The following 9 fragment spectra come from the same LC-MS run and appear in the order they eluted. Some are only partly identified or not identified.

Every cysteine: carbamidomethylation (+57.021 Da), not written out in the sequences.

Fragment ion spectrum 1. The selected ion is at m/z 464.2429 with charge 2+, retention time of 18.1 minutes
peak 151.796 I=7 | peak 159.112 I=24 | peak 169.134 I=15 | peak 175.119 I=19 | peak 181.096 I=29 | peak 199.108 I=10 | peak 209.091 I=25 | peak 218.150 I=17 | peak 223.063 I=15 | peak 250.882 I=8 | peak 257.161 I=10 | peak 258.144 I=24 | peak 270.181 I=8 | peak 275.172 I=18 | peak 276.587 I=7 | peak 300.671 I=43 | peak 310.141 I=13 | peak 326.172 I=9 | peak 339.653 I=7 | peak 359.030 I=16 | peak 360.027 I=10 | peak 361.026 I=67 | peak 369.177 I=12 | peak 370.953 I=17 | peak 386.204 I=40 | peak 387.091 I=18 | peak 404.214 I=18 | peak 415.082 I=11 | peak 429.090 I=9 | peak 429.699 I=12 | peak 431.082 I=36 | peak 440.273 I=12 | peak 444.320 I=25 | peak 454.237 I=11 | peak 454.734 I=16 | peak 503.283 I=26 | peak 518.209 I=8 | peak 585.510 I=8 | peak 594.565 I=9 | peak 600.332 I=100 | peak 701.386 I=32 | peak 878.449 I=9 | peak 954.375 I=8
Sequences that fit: unknown

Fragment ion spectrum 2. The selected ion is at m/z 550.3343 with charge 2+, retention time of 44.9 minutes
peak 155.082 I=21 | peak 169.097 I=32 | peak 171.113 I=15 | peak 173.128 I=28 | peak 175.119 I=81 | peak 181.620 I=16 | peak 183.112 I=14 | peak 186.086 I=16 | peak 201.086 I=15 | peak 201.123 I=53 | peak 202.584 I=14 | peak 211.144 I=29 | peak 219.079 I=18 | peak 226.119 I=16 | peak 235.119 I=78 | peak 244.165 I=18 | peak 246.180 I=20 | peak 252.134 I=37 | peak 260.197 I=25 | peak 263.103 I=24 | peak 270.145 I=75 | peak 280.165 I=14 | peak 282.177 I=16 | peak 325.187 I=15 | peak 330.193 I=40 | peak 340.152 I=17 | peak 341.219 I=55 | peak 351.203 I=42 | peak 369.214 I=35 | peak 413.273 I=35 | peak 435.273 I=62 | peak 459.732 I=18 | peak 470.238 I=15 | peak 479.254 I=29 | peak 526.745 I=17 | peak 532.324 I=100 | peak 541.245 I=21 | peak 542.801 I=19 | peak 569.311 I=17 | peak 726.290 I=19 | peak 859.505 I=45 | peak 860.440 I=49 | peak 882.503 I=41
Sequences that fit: not identified

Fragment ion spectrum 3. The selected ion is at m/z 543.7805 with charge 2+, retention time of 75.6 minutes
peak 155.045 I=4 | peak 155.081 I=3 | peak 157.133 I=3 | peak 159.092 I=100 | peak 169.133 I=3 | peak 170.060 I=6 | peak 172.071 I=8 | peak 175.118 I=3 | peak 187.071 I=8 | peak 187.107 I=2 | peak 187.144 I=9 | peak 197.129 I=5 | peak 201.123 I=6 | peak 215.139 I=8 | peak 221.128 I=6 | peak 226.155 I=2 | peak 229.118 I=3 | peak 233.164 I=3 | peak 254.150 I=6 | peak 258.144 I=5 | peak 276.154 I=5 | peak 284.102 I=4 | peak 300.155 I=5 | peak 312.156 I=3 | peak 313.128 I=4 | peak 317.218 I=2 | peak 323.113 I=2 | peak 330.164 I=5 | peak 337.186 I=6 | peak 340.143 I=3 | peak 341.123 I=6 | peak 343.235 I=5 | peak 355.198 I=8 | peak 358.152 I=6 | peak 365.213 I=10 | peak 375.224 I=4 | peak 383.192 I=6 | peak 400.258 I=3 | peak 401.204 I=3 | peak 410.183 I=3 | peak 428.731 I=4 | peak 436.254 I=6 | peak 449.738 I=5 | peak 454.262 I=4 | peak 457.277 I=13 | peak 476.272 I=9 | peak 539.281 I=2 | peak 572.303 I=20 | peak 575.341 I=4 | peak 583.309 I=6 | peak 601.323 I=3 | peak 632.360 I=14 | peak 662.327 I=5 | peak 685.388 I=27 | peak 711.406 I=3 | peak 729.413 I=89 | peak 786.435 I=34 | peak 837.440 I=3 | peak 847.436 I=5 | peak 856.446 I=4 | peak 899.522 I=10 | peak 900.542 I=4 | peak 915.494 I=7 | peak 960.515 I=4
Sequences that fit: none found
Part of the spectrum fits: ADLTLDGGPVK/2 at m/z 543.30, with b2 187.071, b3 300.155, y3 343.235, y4 400.258, b4 401.204, y5 457.277, y6 572.303, y7 685.388, y8 786.435, y9 899.522

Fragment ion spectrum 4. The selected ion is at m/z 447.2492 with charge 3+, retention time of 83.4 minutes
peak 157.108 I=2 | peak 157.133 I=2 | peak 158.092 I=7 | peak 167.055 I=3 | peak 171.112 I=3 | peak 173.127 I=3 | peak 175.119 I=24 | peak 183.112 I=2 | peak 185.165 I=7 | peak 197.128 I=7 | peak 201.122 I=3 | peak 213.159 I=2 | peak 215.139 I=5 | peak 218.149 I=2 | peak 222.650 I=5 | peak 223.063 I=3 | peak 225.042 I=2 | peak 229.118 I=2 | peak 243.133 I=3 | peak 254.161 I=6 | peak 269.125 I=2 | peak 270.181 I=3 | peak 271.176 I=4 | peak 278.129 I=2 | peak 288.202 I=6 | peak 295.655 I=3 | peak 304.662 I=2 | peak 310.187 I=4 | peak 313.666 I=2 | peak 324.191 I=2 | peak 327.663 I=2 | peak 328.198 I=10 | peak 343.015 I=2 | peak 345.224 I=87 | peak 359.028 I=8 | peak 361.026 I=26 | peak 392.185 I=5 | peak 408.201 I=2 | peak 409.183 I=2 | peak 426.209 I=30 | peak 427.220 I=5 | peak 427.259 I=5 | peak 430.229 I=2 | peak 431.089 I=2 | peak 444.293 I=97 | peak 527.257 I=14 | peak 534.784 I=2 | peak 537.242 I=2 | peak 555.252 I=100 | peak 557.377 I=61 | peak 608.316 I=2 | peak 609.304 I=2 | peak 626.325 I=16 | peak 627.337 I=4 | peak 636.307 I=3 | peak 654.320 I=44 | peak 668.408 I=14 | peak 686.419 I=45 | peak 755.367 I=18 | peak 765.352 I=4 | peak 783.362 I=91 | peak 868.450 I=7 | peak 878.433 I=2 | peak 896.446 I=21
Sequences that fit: no confident match

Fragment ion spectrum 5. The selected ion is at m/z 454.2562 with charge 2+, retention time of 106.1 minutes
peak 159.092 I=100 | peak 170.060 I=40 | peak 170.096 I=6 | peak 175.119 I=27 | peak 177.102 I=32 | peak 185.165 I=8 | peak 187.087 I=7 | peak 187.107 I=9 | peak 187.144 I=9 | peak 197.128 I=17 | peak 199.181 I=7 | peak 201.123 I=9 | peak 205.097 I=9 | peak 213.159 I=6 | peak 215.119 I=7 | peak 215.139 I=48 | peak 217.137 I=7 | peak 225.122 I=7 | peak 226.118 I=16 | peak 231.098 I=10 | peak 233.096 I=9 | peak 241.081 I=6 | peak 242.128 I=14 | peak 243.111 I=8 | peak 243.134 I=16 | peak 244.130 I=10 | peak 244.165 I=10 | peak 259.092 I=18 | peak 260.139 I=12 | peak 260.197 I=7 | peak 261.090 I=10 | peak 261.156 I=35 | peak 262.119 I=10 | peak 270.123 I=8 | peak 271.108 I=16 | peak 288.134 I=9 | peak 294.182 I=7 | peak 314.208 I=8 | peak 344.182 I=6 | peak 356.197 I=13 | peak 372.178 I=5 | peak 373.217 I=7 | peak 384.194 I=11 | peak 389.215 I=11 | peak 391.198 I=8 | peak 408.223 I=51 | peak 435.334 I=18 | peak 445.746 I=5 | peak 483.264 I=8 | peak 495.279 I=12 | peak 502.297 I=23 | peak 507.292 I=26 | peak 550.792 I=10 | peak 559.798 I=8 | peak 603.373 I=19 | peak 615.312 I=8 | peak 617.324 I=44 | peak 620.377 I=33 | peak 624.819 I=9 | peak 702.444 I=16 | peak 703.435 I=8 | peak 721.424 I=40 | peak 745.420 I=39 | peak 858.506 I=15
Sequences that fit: not identified

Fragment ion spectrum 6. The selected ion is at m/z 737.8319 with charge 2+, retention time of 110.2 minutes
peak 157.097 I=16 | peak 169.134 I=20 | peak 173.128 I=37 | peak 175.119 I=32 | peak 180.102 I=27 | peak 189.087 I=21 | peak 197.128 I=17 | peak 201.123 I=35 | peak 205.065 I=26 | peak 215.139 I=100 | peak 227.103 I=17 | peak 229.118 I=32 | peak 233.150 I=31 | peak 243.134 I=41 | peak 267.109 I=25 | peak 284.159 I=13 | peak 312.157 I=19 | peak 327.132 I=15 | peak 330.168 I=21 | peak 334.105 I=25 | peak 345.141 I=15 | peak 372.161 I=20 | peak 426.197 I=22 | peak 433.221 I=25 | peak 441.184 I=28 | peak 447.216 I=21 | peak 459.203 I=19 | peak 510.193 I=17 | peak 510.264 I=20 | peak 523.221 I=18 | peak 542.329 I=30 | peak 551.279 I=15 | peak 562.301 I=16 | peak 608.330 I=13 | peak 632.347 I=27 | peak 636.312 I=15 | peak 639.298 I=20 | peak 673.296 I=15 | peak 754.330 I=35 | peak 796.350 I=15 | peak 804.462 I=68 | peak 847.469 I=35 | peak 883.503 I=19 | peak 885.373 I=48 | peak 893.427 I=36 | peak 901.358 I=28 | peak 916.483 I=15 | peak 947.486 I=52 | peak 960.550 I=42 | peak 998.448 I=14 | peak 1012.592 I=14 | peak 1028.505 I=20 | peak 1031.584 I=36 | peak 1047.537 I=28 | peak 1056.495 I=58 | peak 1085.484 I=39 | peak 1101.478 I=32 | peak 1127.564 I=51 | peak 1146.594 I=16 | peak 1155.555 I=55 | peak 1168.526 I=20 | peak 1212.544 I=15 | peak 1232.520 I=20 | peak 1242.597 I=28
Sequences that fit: no peptide assigned
Part of the spectrum fits: ELMSLM(+15.99)DEEAYK/2 at m/z 737.82, with b2 243.134, y5 639.298, y6 754.330, y7 901.358, y9 1101.478, y10 1232.520

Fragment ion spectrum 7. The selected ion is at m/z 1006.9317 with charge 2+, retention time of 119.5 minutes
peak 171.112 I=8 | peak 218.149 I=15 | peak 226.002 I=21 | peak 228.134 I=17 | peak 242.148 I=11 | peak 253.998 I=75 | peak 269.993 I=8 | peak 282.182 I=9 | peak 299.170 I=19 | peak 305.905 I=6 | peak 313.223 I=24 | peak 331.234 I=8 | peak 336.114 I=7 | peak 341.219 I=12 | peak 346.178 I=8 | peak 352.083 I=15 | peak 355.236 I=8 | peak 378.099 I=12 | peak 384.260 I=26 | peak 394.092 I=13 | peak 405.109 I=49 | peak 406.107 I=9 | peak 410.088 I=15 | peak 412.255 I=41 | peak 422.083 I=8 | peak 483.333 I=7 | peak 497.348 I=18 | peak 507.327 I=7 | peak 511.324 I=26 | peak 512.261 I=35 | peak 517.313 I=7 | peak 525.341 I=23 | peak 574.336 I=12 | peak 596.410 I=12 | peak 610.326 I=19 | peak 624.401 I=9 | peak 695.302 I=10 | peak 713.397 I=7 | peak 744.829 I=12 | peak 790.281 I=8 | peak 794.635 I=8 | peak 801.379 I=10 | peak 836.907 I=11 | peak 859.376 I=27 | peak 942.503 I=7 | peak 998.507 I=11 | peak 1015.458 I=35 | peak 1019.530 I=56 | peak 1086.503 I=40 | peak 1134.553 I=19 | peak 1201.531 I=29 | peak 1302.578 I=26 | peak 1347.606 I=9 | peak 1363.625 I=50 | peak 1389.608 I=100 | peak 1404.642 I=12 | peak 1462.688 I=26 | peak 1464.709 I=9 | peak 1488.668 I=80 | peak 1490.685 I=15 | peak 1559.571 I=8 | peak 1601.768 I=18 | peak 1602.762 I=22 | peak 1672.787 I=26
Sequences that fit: none found
Part of the spectrum fits: GLGIAIVSTDAGVMTDHEAR/2 at m/z 1007.01, with b2 171.112, b3 228.134, b4 341.219, b5 412.255, y4 512.261, b6 525.341, y7 859.376, y9 1015.458, y10 1086.503, y11 1201.531, y12 1302.578, y13 1389.608, y14 1488.668, y15 1601.768, y16 1672.787

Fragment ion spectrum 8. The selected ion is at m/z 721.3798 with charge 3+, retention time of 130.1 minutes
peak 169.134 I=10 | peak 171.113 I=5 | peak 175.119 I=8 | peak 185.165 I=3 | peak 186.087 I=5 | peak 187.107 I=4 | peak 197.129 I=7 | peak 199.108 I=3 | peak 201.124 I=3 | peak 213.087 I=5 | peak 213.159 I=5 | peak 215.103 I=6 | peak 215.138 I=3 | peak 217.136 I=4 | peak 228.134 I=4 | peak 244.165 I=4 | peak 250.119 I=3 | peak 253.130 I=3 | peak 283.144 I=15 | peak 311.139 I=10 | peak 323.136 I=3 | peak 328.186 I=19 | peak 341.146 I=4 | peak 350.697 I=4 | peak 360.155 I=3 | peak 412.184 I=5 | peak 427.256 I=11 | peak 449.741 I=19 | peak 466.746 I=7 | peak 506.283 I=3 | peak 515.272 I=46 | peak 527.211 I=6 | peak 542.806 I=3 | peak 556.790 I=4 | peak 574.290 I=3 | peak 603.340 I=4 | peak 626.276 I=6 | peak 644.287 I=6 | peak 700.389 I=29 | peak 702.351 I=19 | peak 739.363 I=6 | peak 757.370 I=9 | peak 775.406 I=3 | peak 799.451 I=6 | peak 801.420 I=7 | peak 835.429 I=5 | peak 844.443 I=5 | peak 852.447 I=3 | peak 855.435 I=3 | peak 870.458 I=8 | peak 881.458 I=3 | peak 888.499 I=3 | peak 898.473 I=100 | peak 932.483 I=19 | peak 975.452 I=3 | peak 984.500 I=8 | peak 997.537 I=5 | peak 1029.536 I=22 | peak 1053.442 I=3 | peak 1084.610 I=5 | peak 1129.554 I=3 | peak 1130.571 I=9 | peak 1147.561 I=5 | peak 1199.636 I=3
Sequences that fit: none found

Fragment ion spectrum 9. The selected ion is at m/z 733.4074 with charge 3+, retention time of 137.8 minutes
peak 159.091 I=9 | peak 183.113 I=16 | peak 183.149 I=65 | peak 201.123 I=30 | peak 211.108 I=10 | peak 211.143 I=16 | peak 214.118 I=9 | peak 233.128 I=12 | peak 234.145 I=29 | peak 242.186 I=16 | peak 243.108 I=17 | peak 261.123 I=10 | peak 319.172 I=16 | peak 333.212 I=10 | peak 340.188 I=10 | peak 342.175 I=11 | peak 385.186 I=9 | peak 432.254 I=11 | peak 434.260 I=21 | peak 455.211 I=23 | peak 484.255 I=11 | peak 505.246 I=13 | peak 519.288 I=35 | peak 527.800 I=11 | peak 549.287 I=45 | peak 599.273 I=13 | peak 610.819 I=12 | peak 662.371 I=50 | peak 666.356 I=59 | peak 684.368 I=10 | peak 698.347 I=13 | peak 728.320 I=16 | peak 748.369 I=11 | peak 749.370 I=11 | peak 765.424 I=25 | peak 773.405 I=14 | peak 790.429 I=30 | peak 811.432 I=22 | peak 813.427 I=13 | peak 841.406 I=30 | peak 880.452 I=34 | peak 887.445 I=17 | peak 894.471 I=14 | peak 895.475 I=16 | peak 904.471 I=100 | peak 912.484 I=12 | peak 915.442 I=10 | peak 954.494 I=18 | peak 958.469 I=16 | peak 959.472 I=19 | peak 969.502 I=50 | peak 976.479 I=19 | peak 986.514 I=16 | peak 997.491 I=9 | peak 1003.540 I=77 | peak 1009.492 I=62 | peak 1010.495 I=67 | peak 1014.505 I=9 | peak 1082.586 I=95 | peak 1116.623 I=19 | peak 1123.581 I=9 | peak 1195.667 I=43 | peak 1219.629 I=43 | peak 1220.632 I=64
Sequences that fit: unassigned

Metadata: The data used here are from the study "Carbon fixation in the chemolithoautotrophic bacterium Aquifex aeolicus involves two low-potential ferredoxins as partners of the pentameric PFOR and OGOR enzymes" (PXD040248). Derived from Aquifex aeolicus. Sample details: strain: VF5; material: cells; medium: SME mineral medium with thiosulfate under H2/CO2; time: late exponential phase; extract: total protein extract (5% SDS), S-Trap digestion. The enzyme used for digestion was trypsin. Spectra from Q Exactive, fragmentation method HCD.